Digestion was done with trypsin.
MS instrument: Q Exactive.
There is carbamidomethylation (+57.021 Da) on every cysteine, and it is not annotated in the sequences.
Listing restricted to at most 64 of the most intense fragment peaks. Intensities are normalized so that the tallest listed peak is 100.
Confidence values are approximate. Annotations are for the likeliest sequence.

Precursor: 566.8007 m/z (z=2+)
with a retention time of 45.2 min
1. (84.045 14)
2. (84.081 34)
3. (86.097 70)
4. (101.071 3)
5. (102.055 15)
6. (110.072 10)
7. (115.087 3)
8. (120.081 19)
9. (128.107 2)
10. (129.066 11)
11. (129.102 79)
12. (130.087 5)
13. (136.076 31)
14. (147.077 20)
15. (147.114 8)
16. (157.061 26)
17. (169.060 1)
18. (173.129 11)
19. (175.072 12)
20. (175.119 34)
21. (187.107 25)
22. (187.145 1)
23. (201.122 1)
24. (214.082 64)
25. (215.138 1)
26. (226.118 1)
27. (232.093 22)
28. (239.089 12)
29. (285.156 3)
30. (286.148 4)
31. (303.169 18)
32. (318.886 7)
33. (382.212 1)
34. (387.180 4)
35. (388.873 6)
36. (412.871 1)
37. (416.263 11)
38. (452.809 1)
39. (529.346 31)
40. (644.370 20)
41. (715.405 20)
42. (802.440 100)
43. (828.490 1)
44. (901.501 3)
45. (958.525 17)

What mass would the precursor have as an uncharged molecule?
Take the m/z, subtract 1.00728, multiply what remains by 2, and you get 1131.587 Da.

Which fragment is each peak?
y7 (802.440), Imm-L/I (86.097), b3-H2O (214.082), y1 (175.119), y4 (529.346), b2-H2O (157.061), internal VS (187.107), b3 (232.093), y6 (715.405), a2 (147.077), y5 (644.370), y9 (958.525), Imm-Q-NH3 (84.045), b2 (175.072), y3 (416.263), y2-NH3 (286.148), y8 (901.501), Imm-Q (101.071)

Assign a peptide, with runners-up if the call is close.
SSGVSADILQR
Probability correct: 99%

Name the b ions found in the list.
b2 and b3.